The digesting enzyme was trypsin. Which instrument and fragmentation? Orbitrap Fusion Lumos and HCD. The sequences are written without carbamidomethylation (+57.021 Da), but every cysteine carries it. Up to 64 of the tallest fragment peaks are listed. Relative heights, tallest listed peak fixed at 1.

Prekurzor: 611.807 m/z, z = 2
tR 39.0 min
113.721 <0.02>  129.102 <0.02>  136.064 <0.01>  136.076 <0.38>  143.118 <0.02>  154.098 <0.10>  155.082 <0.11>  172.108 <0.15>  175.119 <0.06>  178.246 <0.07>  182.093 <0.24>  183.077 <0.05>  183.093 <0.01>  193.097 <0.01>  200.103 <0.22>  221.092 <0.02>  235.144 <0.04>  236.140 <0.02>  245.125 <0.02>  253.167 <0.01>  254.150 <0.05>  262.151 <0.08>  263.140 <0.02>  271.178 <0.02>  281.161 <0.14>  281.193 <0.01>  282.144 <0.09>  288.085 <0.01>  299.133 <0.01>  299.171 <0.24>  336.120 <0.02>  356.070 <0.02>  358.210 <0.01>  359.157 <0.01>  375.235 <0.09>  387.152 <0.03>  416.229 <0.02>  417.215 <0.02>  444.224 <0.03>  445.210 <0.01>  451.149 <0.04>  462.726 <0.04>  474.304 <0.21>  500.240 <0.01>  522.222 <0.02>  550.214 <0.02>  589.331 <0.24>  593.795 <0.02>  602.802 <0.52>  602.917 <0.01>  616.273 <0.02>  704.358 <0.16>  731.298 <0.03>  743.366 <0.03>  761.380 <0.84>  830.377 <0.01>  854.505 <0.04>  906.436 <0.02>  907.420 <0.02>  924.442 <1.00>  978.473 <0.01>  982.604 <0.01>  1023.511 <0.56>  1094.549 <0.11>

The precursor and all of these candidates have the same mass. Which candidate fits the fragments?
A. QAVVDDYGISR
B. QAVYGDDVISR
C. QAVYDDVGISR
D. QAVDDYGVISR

Option B.

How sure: 99%
Ions assigned:
136.08: immonium Y
172.11: a2
175.12: y1
182.09: b2-H2O
183.08: b2-NH3
193.10: int YG-CO
200.10: b2
221.09: int YG
235.14: int VY-CO
245.13: y2-NH3
262.15: y2
263.14: int VY
271.18: a3
281.16: b3-H2O
282.14: b3-NH3
288.09: int GDD
299.17: b3
336.12: int YGD
358.21: y3-NH3
375.24: y3
387.15: int GDDV
444.22: b4-H2O
445.21: b4-NH3
451.15: int YGDD
462.73: y8++
474.30: y4
589.33: y5
602.80: p-H2O++
616.27: b6-H2O
704.36: y6
731.30: b7-H2O
743.37: y7-H2O
761.38: y7
906.44: y8-H2O
907.42: y8-NH3
924.44: y8
1023.51: y9
1094.55: y10